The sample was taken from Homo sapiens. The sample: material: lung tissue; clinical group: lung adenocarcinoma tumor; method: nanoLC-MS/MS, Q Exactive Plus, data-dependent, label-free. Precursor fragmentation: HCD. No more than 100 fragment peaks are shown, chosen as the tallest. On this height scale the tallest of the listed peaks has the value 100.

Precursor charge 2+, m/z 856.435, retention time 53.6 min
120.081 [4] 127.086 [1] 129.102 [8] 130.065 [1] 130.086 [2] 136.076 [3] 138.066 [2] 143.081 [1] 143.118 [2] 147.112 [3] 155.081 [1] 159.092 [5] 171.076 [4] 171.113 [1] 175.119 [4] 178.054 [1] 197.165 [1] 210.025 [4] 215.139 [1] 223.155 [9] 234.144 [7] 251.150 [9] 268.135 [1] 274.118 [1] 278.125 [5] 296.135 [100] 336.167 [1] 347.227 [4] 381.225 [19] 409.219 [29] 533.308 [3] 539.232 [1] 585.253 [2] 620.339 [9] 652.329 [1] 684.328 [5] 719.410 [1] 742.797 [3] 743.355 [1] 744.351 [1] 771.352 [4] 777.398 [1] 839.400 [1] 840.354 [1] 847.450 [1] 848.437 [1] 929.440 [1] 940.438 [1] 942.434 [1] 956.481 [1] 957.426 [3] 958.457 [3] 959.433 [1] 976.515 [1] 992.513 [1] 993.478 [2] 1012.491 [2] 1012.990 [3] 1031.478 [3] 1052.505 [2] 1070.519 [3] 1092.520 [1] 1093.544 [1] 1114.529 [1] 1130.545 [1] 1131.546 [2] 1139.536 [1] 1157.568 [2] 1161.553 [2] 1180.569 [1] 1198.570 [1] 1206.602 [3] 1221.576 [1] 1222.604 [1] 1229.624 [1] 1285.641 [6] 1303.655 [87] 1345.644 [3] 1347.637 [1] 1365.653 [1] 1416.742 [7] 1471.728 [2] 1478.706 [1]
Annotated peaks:
  147.112 y1
  234.144 y2
  347.227 y3
  533.308 y4
  620.339 y5
  719.410 y6
  976.515 y8
  1206.602 y10
  1303.655 y11
  652.329 y11++
  1416.742 y12
  777.398 y13++
  296.135 b3
  409.219 b4
  993.478 b9
  1092.520 b10
  1365.653 b12
  1478.706 b13
  129.102 y1-H2O
  130.086 y1-NH3
  1285.641 y11-H2O
  278.125 b3-H2O
  1161.553 b11-H2O
  1347.637 b12-H2O
  381.225 a4
  223.155 int. HI-CO
  251.150 int. HI
  274.118 int. SW
  585.253 int. PTEEQ
  159.092 Imm-W
Ranking: {"TGHIPTEEQVSWLSK": "very high"}
Modifications: none; Formula: C76H118N20O25; Share of listed intensity explained: 76%; Source protein: Citrate synthase, mitochondrial (CS, O75390); Location: 125-139; Taxon: Homo sapiens; Precursor neutral mass: 1710.855 Da; Order taken from the database: T1-G2, T6-E7, E8-Q9